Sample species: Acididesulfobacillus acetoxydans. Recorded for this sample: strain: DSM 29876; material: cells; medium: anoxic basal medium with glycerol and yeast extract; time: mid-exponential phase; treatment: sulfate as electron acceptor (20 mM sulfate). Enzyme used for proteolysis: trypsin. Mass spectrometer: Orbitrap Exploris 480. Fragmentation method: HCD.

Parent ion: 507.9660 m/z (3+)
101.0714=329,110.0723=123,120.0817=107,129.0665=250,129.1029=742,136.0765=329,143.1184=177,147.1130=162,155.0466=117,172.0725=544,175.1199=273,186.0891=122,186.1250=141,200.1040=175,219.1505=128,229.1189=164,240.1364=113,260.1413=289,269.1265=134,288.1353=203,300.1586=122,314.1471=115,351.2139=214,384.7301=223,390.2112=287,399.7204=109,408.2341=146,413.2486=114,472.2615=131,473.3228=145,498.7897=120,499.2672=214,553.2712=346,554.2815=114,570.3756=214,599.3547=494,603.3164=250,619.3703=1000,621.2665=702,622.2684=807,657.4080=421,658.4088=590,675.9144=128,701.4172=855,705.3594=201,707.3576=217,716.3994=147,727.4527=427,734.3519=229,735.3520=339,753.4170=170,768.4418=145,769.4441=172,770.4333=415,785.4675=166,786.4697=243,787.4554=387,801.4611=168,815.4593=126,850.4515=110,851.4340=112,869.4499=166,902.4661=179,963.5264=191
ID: GNLPQREPEILKK
Probability: 90%
PTMs: none
Chemical formula: C67H116N20O20
Calculated monoisotopic mass: 1520.8675 Da
Matched intensity: 19%
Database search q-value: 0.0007
Source protein: Isoleucine--tRNA ligase (ileS, A0A8S0W560)
Observed mass: 1520.876 Da
Fragment assignments:
imm Q 101.07
y1-H2O 129.10
y1 147.11
b2-NH3 155.05
b2 172.07
y10(3+) 413.25
y10(2+) 619.37
y11(2+) 675.91
Likely co-fragmented peptide: RDEYGIQSGIRPK (3+, m/z 506.94): y5 570.38, b5 621.27, y6 657.41, b6 734.35, y7 785.47